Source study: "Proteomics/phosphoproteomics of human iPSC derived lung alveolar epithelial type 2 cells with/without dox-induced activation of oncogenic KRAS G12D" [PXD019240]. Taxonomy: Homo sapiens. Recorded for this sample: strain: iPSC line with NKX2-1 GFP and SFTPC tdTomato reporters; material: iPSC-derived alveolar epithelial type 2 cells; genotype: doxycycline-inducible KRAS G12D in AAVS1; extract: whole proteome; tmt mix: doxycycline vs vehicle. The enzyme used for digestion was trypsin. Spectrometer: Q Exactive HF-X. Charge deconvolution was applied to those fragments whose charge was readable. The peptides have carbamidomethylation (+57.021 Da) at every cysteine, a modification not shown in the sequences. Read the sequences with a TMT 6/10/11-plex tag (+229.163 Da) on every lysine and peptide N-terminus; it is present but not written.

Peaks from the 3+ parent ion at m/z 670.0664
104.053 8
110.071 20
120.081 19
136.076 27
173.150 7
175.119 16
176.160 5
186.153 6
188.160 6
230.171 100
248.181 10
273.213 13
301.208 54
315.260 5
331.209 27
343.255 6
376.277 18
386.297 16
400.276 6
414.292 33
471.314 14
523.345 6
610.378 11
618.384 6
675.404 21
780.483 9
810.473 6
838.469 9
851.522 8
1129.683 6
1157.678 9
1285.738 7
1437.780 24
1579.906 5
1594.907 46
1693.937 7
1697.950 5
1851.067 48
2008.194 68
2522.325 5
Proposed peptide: AIPCKEAGLSFK - confident, 99%
Formula: C83[13C]12H157N18[15N]3O23S
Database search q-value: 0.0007
Source protein: MAGUK p55 subfamily member 7 (MPP7, Q5T2T1)
Residues: 246-257
Species: Homo sapiens
Identified fragments: 120.081 [imm(F)], 230.171 [tag ion], 273.213 [a1], 301.208 [b1], 376.277 [y1], 386.297 [a2], 414.292 [b2], 523.345 [y2], 610.378 [y3], 780.483 [y5], 851.522 [y6], 1129.683 [a6], 1157.678 [b6], 1285.738 [b8], 1594.907 [y10], 2008.194 [prec]